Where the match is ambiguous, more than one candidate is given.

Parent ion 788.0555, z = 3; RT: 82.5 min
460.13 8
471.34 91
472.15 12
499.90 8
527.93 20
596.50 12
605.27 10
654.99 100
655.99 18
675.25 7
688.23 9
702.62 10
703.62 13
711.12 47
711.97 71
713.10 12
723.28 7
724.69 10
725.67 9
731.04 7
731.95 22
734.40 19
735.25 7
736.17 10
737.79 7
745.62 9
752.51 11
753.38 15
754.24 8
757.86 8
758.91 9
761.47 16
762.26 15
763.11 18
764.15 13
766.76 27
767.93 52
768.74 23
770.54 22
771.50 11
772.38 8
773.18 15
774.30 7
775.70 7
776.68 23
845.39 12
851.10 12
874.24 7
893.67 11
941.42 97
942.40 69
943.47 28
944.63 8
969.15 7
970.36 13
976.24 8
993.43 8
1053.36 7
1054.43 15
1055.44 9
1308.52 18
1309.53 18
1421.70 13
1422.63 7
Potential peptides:
* (+57.02)-SLESFLDC(+57.02)SLVLPPTDAPSEK (prob. 30%)
Precursor neutral mass: 2361.145 Da
Interpreted peaks: 460.13 is y4, 941.42 is y9, 471.34 is y9++, 1054.43 is y10, 527.93 is y10++, 757.86 is y14++, 1053.36 is y19++, 734.40 is b6, 605.27 is b10++, 1308.52 is b11, 654.99 is b11++, 1421.70 is b12, 711.12 is b12++, 596.50 is b10-H2O++, 735.25 is b6 iso1, 942.40 is y9 iso1, 1055.44 is y10 iso1, 1309.53 is b11 iso1, 1422.63 is b12 iso1

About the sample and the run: Protein cleavage by trypsin. Precursors were fragmented using CID. Expect fragment mass errors of up to 0.5 m/z.